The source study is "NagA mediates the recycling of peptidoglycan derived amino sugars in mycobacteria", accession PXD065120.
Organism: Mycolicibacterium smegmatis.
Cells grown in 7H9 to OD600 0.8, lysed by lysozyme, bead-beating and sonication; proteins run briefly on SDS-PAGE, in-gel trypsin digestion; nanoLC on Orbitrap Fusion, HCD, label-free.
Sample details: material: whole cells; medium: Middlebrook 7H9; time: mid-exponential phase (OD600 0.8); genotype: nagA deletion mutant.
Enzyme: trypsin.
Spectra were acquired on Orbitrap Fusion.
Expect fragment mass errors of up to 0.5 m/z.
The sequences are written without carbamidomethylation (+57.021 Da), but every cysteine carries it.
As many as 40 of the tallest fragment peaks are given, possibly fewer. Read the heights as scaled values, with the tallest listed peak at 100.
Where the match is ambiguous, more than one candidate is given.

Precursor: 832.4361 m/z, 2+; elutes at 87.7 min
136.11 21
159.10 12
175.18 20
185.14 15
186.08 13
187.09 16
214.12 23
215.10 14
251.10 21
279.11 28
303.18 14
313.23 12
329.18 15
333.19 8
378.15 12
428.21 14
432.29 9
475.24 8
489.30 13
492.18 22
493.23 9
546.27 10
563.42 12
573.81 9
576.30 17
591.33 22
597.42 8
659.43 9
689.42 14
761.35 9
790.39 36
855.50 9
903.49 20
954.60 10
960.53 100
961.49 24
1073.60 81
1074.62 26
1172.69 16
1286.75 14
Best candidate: YDVNVIGLTLSGEQR (high, 99%)
Elemental formula: C72H118N20O25; Precursor error: -0.0 ppm; Share of listed intensity explained: 70%; Cleavages seen: 13 of 14; From protein: Cyclopropane-fatty-acyl-phospholipid synthase 1 (MSMEG_1350, A0QS49); Location: 85-99; Measured neutral mass: 1662.858 Da; Order not shown by the fragments: Y1-D2
Annotation:
175.18: y1+
303.18: y2+
432.29: y3+
489.30: y4+
576.30: y5+
689.42: y6+
790.39: y7+
903.49: y8+
960.53: y9+
1073.60: y10+
1172.69: y11+
1286.75: y12+
279.11: b2+
378.15: b3+
492.18: b4+
591.33: b5+
761.35: b7+
475.24: b4-NH3+
251.10: a2+
493.23: b4+ 13C
961.49: y9+ 13C
1074.62: y10+ 13C